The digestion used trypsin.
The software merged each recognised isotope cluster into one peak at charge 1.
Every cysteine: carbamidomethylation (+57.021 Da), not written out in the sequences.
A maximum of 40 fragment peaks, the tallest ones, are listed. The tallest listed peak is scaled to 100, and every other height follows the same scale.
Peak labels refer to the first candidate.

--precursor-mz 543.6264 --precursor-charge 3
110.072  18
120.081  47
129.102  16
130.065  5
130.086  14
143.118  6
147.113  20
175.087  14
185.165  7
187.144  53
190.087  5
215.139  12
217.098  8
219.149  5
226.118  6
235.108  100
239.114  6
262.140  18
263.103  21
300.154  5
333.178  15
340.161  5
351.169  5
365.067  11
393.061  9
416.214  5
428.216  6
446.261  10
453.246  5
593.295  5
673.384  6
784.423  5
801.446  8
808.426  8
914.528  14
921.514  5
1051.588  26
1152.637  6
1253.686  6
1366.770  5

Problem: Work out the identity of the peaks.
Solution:
| m/z | ion |
|---|---|
| 110.07 | imm(H) |
| 120.08 | imm(F) |
| 129.10 | y1-H2O |
| 130.09 | y1-NH3 |
| 147.11 | y1 |
| 187.14 | LT-CO internal |
| 215.14 | LT internal |
| 235.11 | a2 |
| 239.11 | TH internal |
| 262.14 | y2 |
| 263.10 | b2 |
| 300.15 | LAD internal |
| 333.18 | y3 |
| 340.16 | TTH internal |
| 446.26 | y4 |
| 453.25 | LTTH internal |
| 673.38 | y6 |
| 784.42 | y7-NH3 |
| 801.45 | y7 |
| 914.53 | y8 |
| 1051.59 | y9 |
| 1152.64 | y10 |
| 1253.69 | y11 |
| 1366.77 | y12 |

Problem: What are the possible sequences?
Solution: DFLTTHLQNLLADK
Confidence in the match: 99%

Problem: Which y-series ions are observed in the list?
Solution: y1, y2, y3, y4, y6, y7, y8, y9, y10, y11 and y12.

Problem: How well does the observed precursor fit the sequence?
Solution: The theoretical value, m/z 543.6263, yields a relative error of +0.2 ppm.

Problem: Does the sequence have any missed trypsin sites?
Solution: Zero.

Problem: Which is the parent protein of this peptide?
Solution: Phosphomevalonate kinase (LOC118274284, A0A9R0DC89, Spodoptera frugiperda), residues 17 to 30; number of other genes with the same peptide: 1.